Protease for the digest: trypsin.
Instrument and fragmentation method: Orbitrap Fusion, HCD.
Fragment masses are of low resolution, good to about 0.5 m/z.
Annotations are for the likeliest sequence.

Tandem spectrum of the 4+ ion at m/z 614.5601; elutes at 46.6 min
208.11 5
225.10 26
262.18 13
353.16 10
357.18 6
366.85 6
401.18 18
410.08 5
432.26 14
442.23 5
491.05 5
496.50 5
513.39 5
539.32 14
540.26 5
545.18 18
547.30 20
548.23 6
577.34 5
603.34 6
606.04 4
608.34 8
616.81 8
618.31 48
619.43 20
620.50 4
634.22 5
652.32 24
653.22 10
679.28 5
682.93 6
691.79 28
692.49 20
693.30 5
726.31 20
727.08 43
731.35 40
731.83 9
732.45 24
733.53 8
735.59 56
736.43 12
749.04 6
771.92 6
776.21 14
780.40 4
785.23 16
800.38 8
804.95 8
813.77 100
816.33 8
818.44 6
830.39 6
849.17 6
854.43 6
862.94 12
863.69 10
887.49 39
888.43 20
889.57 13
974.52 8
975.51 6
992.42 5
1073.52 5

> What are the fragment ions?
225.10 → b2
262.18 → y2
353.16 → b3
357.18 → y3-H2O
410.08 → b4
432.26 → y4
539.32 → b5
540.26 → b5 M+1
547.30 → y5
548.23 → y5 M+1
618.31 → y6
619.43 → y6 M+1
652.32 → b6
653.22 → b6 M+1
691.79 → b12^2
726.31 → b13-H2O^2 or b21-H2O^3
731.35 → y7
735.59 → b13^2
785.23 → b14^2
813.77 → b15^2
830.39 → y8
862.94 → b16^2
887.49 → y9
888.43 → y9 M+1
1073.52 → y11

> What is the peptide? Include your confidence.
SHQGEIPYREGQSVGVIADGIDK (almost certain)

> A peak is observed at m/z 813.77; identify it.
m/z 813.77 is labelled b15^2, which refers to the first 15 residues (SHQGEIPYREGQSVG), charge 2+.

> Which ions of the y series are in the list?
y2, y4, y5, y6, y7, y8, y9 and y11.

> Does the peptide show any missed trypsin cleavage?
1: after R9.